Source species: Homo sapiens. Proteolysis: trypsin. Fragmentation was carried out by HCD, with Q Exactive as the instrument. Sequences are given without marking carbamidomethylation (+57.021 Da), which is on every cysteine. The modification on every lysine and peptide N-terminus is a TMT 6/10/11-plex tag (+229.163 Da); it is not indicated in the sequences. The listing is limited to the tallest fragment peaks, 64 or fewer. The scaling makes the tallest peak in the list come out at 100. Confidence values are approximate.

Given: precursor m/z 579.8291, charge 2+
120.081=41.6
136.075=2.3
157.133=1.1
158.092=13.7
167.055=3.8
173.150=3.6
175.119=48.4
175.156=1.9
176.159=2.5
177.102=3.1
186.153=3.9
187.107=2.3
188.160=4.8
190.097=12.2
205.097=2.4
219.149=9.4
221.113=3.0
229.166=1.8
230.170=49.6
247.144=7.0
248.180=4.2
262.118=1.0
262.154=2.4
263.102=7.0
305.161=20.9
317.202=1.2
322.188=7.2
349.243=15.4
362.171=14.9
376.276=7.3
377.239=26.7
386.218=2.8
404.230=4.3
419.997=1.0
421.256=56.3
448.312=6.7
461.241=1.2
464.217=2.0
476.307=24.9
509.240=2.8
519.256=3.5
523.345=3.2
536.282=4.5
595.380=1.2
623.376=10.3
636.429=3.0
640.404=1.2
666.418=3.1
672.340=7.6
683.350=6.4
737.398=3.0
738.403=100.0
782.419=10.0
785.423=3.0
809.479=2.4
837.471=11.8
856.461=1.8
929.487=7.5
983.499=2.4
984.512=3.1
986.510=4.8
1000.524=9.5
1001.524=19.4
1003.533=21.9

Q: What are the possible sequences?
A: FVFDVFR (0.99)

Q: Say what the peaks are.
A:
ion	m/z
b4+	738.403
y3+	421.256
cleaved tag	230.170
y1+	175.119
F immonium	120.081
b1+	377.239
b2+	476.307
y2-NH3+	305.161
a1+	349.243
internal VFD	362.171
y1-NH3+	158.092
b5+	837.471
b3+	623.376
y6+	782.419
internal VF-CO	219.149
y2+	322.188
internal VF	247.144
internal FD	263.102
a2+	448.312
y5+	683.350
y4+	536.282
y3-NH3+	404.230
y4-NH3+	519.256
internal FDVF	509.240
a5+	809.479
internal VFDV	461.241
a3+	595.380

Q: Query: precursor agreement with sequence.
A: The theoretical m/z is 579.8291, which gives an error of 0.0 ppm.